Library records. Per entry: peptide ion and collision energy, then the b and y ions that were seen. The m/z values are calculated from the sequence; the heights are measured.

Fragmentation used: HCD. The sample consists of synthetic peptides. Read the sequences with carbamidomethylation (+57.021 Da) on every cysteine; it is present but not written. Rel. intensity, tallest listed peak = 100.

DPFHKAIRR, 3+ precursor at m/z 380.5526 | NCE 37
175.119 ... 87 <y1>
213.087 ... 8 <b2>
258.174 ... 10 <y4++>
322.222 ... 36 <y5++>
331.220 ... 4 <y2>
390.751 ... 100 <y6++>
444.304 ... 7 <y3>
464.285 ... 100 <y7++>
512.812 ... 10 <y8++>
515.341 ... 33 <y4>
643.436 ... 29 <y5>

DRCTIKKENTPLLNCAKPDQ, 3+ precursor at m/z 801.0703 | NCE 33
147.076 ... 40 <y1>
244.129 ... 100 <y4++>
262.103 ... 11 <y2>
359.156 ... 35 <y3>
451.747 ... 3 <b7++>
487.251 ... 9 <y4>
516.269 ... 5 <b8++>
533.214 ... 3 <b4>
558.288 ... 5 <y5>
573.290 ... 7 <b9++>
578.295 ... 5 <y10++>
623.814 ... 16 <b10++>
646.298 ... 12 <b5>
672.340 ... 4 <b11++>
728.882 ... 7 <b12++>
774.393 ... 15 <b6>
785.424 ... 6 <b13++>
832.362 ... 5 <y7>
842.446 ... 3 <b14++>
902.488 ... 4 <b7>
922.461 ... 6 <b15++>
945.446 ... 4 <y8>
957.980 ... 6 <b16++>
1022.027 ... 8 <b17++>
1031.530 ... 3 <b8>
1058.530 ... 3 <y9>
1155.583 ... 8 <y10>
1246.621 ... 3 <b10>

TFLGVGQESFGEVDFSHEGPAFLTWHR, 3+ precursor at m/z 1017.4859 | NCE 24
175.119 ... 5 <y1>
249.123 ... 29 <b2>
362.207 ... 12 <b3>
419.229 ... 16 <b4>
518.297 ... 15 <b5>
792.889 ... 7 <y13++>
899.937 ... 9 <y15++>
964.458 ... 10 <y16++>
992.969 ... 18 <y17++>
1012.455 ... 8 <b19++>
1066.503 ... 13 <y18++>
1066.520 ... 13 <b10>
1084.569 ... 8 <y9>
1110.019 ... 31 <y19++>
1174.540 ... 24 <y20++>
1238.569 ... 13 <y21++>
1267.080 ... 100 <y22++>
1316.614 ... 20 <y23++>
1345.125 ... 41 <y24++>
1401.667 ... 15 <y25++>

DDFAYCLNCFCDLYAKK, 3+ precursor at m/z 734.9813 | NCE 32
147.113 ... 41 <y1>
231.061 ... 69 <b2>
275.208 ... 19 <y2>
346.245 ... 34 <y3>
378.130 ... 84 <b3>
449.167 ... 24 <b4>
509.308 ... 32 <y4>
622.392 ... 17 <y5>
659.800 ... 8 <y10++>
716.342 ... 27 <y11++>
737.419 ... 18 <y6>
796.357 ... 83 <y12++>
877.889 ... 100 <y13++>
897.450 ... 22 <y7>
913.407 ... 75 <y14++>
986.941 ... 16 <y15++>
1044.518 ... 35 <y8>
1204.549 ... 28 <y9>
1318.592 ... 38 <y10>
1431.676 ... 9 <y11>

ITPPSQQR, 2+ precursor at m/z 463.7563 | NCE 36
175.119 ... 5 <y1>
215.139 ... 8 <b2>
303.178 ... 2 <y2>
308.164 ... 36 <y5++>
356.690 ... 64 <y6++>
431.236 ... 4 <y3>
518.268 ... 21 <y4>
615.321 ... 100 <y5>
712.374 ... 54 <y6>
813.421 ... 1 <y7>

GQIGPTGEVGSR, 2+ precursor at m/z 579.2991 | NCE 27
175.119 ... 1 <y1>
186.087 ... 72 <b2>
262.151 ... 1 <y2>
299.171 ... 14 <b3>
319.172 ... 5 <y3>
353.180 ... 1 <y7++>
356.193 ... 10 <b4>
401.706 ... 30 <y8++>
418.241 ... 5 <y4>
430.217 ... 14 <y9++>
453.246 ... 1 <b5>
486.759 ... 36 <y10++>
547.283 ... 3 <y5>
550.788 ... 1 <y11++>
554.293 ... 1 <b6>
604.305 ... 11 <y6>
611.315 ... 1 <b7>
705.353 ... 4 <y7>
740.357 ... 1 <b8>
802.405 ... 50 <y8>
839.426 ... 1 <b9>
859.427 ... 100 <y9>
972.511 ... 32 <y10>

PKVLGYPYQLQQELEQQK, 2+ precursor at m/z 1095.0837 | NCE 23
226.155 ... 13 <b2>
275.171 ... 7 <y2>
325.223 ... 21 <b3>
403.230 ... 11 <y3>
438.307 ... 24 <b4>
495.329 ... 12 <b5>
532.273 ... 9 <y4>
645.357 ... 12 <y5>
658.392 ... 100 <b6>
766.391 ... 8 <y12++>
774.399 ... 6 <y6>
918.508 ... 7 <b8>
1046.557 ... 16 <y17++>
1046.567 ... 16 <b9>
1159.651 ... 7 <b10>
1531.775 ... 36 <y12>
1751.860 ... 14 <y14>

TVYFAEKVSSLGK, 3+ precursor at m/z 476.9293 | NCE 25
147.113 ... 1 <y1>
201.123 ... 13 <b2>
204.134 ... 2 <y2>
317.218 ... 1 <y3>
359.727 ... 1 <y7++>
364.187 ... 1 <b3>
404.250 ... 1 <y4>
459.766 ... 7 <y9++>
491.282 ... 3 <y5>
533.301 ... 13 <y10++>
590.351 ... 3 <y6>
614.832 ... 100 <y11++>
664.366 ... 7 <y12++>
718.446 ... 2 <y7>
847.488 ... 3 <y8>
918.525 ... 7 <y9>
1025.530 ... 1 <b9>
1065.594 ... 1 <y10>

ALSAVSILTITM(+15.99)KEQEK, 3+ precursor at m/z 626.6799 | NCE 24
147.113 ... 1 <y1>
185.128 ... 12 <b2>
272.160 ... 3 <b3>
276.155 ... 1 <y2>
343.198 ... 1 <b4>
404.214 ... 1 <y3>
442.266 ... 1 <b5>
455.221 ... 1 <y7++>
511.763 ... 1 <y8++>
533.257 ... 1 <y4>
562.287 ... 1 <y9++>
618.829 ... 3 <y10++>
661.352 ... 1 <y5>
673.392 ... 1 <b13++>
675.371 ... 3 <y11++>
718.887 ... 18 <y12++>
768.421 ... 15 <y13++>
803.940 ... 12 <y14++>
847.456 ... 100 <y15++>
903.998 ... 1 <y16++>
909.435 ... 1 <y7>
1022.519 ... 1 <y8>
1123.566 ... 1 <y9>
1236.650 ... 1 <y10>